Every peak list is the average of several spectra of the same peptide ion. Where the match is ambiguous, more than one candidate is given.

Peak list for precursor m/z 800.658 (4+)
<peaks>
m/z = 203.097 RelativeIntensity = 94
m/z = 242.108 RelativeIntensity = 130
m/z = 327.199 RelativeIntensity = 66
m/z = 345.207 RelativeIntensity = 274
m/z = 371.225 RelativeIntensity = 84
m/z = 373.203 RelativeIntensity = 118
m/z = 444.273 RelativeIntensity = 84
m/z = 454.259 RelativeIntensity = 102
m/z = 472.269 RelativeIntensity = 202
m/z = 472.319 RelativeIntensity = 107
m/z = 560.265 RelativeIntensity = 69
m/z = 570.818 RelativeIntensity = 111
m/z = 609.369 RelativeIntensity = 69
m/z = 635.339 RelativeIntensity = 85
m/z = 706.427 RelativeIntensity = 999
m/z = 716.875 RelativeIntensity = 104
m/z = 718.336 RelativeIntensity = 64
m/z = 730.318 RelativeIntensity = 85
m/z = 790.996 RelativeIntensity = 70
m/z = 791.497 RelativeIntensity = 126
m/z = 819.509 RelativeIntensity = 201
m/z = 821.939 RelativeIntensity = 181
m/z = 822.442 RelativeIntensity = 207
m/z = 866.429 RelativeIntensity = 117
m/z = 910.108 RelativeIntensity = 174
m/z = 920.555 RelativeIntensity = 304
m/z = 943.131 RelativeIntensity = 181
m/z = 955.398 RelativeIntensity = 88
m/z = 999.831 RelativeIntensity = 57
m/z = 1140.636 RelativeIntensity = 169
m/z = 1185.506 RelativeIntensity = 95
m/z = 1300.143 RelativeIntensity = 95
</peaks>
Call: TTGIVMDSGDGVSHTVPIYEGYTLPHAILR (probable, 90%)
Mods: none; Molecular formula: C142H223N37O45S; Calculated monoisotopic mass: 3198.6019 Da; Matched intensity: 84%; Cleavages seen: 14 of 29; From protein: Actin-1 (ACT1, P02582); Position in protein: 148-177; Organism: Zea mays; Residues the ladder does not order: G3-I4, S8-V16, P17-I18, G21-Y22, A27-R30
Labelled peaks:
<peaks>
m/z = 203.097 RelativeIntensity = 94 ann = b2
m/z = 242.108 RelativeIntensity = 130 ann = b3-H2O
m/z = 327.199 RelativeIntensity = 66 ann = ?
m/z = 345.207 RelativeIntensity = 274 ann = y6-NH3++
m/z = 371.225 RelativeIntensity = 84 ann = int TGIV
m/z = 373.203 RelativeIntensity = 118 ann = b4
m/z = 444.273 RelativeIntensity = 84 ann = a5
m/z = 454.259 RelativeIntensity = 102 ann = b5-H2O
m/z = 472.269 RelativeIntensity = 202 ann = b5
m/z = 472.319 RelativeIntensity = 107 ann = y4
m/z = 560.265 RelativeIntensity = 69 ann = int PIYEG
m/z = 570.818 RelativeIntensity = 111 ann = y10++
m/z = 609.369 RelativeIntensity = 69 ann = y5
m/z = 635.339 RelativeIntensity = 85 ann = y11++
m/z = 706.427 RelativeIntensity = 999 ann = y6
m/z = 716.875 RelativeIntensity = 104 ann = y12++
m/z = 718.336 RelativeIntensity = 64 ann = b7
m/z = 730.318 RelativeIntensity = 85 ann = ?
m/z = 790.996 RelativeIntensity = 70 ann = ?
m/z = 791.497 RelativeIntensity = 126 ann = ?
m/z = 819.509 RelativeIntensity = 201 ann = y7
m/z = 821.939 RelativeIntensity = 181 ann = y14++
m/z = 822.442 RelativeIntensity = 207 ann = y14++ M+1
m/z = 866.429 RelativeIntensity = 117 ann = y24+++
m/z = 910.108 RelativeIntensity = 174 ann = ?
m/z = 920.555 RelativeIntensity = 304 ann = y8
m/z = 943.131 RelativeIntensity = 181 ann = y26+++
m/z = 955.398 RelativeIntensity = 88 ann = ?
m/z = 999.831 RelativeIntensity = 57 ann = y28+++
m/z = 1140.636 RelativeIntensity = 169 ann = y10
m/z = 1185.506 RelativeIntensity = 95 ann = ?
m/z = 1300.143 RelativeIntensity = 95 ann = ?
</peaks>

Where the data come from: The sample was sourced from Zea mays. Tandem mass spectra were obtained by CID.